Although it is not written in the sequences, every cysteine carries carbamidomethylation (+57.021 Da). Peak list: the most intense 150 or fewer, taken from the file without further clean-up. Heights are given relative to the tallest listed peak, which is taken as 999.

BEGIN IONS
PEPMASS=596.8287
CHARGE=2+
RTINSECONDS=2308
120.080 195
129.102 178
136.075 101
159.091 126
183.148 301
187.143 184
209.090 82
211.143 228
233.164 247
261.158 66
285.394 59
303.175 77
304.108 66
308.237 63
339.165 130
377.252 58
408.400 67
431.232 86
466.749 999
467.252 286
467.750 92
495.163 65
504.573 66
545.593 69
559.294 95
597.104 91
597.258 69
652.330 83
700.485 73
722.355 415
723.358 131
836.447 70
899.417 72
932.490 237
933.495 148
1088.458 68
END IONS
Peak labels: 303.18: y3 +AGR, 431.23: y4 +Q, 559.29: y5 +Q, 722.36: y6 +Y, 932.49: y8 +PL, 466.75: y8++, 261.16: b2 +FL, 233.16: a2, 183.15: internal LP-CO, 211.14: internal LP, 120.08: imm F, 136.08: imm Y, 467.25: y8++ M+1, 467.75: y8++ M+2, 723.36: y6 M+1, 933.50: y8 M+1
Suggested sequence: FLPLYQQAGR
Probability: 99%
Molecular formula: C56H85N15O14
Error: +2.3 ppm
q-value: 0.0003
Protein match: Polyketide synthase (pks, Q3L885)
Taxon: Mycolicibacterium smegmatis
Neutral mass: 1191.643 Da

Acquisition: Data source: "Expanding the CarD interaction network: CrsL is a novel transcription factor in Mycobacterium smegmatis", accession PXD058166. The sample comes from Mycolicibacterium smegmatis. Digestion protease: trypsin. MS instrument: Orbitrap Fusion Lumos | fragmentation: HCD.